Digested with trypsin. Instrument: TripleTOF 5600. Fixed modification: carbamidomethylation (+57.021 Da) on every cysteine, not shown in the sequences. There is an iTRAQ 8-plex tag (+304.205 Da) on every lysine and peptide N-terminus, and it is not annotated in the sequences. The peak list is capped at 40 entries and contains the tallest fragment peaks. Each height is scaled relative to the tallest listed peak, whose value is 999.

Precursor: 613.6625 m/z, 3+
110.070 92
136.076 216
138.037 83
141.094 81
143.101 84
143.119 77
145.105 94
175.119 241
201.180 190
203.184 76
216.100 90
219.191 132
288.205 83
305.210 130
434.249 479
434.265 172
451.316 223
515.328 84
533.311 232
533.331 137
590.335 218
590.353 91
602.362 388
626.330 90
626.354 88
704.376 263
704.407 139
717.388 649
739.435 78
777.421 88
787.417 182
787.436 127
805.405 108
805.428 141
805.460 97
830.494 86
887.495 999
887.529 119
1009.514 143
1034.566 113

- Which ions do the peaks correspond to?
  y1 at 175.119 | y2 at 288.205 | y4 at 515.328 | y5 at 602.362 | y6 at 717.388 | y8 at 887.495 | y9 at 1034.566 | b1 at 434.249 | b2 at 533.331 | b3 at 590.353 | b4 at 704.376 | b5 at 805.428 | b7 at 1009.514 | b5-H2O at 787.417 | whole tag at 305.210

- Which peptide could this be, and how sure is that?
  EVGNTFGIDSQVLR
Confidence: 0.99

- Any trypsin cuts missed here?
  Count: 0.

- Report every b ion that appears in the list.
  b1, b2, b3, b4, b5 and b7.

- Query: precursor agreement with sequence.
  The mass error is -10.0 ppm, as the calculated m/z is 613.6686.

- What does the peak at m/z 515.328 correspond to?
  m/z 515.328, ion y4, the last 4 residues (QVLR), charge 1+.